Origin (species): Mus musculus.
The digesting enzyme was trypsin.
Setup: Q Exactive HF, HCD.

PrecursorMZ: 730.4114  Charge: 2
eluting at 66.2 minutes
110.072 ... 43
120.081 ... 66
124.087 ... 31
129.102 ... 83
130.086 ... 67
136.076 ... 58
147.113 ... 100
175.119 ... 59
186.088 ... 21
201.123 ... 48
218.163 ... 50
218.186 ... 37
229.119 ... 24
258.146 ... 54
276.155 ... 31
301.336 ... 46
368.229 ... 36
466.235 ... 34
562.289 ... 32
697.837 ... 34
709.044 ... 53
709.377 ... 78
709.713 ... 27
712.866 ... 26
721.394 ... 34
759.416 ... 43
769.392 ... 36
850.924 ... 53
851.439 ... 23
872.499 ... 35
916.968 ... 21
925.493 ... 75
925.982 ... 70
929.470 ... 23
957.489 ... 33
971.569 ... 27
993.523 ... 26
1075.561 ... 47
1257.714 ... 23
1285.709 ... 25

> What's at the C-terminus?
R, arginine.

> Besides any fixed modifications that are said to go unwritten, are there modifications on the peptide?
No modifications to list.

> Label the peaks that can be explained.
mz,ion
120.08,imm(F)
175.12,y1
136.08,imm(Y)
1075.56,b10
759.42,y7
368.23,y3-17
872.50,y8
971.57,y9
1285.71,b12
1257.71,y11-17
186.09,b2

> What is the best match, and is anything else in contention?
GQFRVIGPGYPIR
Probability: 99%